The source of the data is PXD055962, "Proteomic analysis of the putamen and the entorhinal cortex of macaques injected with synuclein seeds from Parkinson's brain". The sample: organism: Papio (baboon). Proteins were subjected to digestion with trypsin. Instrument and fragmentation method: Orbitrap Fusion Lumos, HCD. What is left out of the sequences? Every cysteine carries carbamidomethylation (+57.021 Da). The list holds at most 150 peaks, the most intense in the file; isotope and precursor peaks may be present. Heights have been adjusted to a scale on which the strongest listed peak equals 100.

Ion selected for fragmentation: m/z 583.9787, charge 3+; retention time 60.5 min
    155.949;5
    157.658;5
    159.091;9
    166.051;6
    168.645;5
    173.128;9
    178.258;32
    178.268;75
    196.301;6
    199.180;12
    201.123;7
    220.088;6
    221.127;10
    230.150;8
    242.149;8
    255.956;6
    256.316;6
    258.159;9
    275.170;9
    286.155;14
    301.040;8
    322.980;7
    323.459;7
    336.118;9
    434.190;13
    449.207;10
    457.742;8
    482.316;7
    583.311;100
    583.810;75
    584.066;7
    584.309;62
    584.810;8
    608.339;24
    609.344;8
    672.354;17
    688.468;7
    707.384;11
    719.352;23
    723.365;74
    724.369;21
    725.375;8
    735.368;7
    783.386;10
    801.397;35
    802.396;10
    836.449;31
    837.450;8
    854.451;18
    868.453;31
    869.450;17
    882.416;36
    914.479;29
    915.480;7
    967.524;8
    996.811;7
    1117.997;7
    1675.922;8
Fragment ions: 457.74 is b(8)²⁺; 723.37 is y(6); 724.37 is y(6)+i; 725.38 is y(6)+2i; 836.45 is y(7); 837.45 is y(7)+i; 914.48 is b(8); 915.48 is b(8)+i
Best match: ERSLARNSILDQYGK (uncertain)